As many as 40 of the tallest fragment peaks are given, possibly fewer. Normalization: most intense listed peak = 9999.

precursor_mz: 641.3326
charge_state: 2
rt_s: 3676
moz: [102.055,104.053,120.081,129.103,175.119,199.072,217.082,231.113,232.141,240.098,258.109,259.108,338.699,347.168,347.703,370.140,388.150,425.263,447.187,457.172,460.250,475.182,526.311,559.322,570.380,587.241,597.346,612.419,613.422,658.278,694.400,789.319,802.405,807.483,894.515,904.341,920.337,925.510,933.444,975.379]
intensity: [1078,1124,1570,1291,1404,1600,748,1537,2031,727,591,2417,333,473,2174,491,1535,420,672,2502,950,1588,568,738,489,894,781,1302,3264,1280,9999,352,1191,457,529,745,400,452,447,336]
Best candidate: [-17.0265]-QFESLPATHIR
Estimated probability: 99%
Other possibilities: none
Mass error: -0.5 ppm | Share of listed intensity explained: 63% | From protein: Metastasis-associated protein MTA2 (Mta2, Q9R190) | Residues: 93-103 | Organism: Mus musculus | Measured neutral mass: 1280.651 Da
Peak labels: y(6) at 694.40, b(4)-H2O at 457.17, b(2) at 259.11, y(6) 2+ at 347.70, ES-H2O internal at 199.07, b(4) at 475.18, F immonium at 120.08, a(2) at 231.11, b(3) at 388.15, y(1) at 175.12, E immonium at 102.06, y(5) at 597.35, ES internal at 217.08, a(4) at 447.19, y(4) at 526.31, y(8) at 894.52, b(3)-H2O at 370.14, y(7) at 807.48, y(3) at 425.26, y(6)-H2O 2+ at 338.70
Likely also present: RDAEDAM[+15.9949]DAMDGAVLDGR [z=3] - y(2) at 232.14, y(3) at 347.17, y(4) at 460.25, y(5) at 559.32, b(5) at 587.24, b(6) at 658.28, y(8) at 802.41, b(8) at 920.34, y(9) at 933.44

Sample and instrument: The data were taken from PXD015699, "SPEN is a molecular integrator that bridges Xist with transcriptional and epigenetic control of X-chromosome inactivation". The sample derives from Mus musculus. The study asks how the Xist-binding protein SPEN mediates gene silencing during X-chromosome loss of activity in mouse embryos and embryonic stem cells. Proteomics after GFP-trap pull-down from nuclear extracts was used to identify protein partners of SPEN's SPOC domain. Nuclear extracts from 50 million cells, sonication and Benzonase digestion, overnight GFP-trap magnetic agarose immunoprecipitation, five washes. Recorded for this sample: material: nuclear extract; extract: GFP-trap immunoprecipitate. Proteolytic enzyme: trypsin. How were the spectra acquired? On Q Exactive HF-X, using HCD.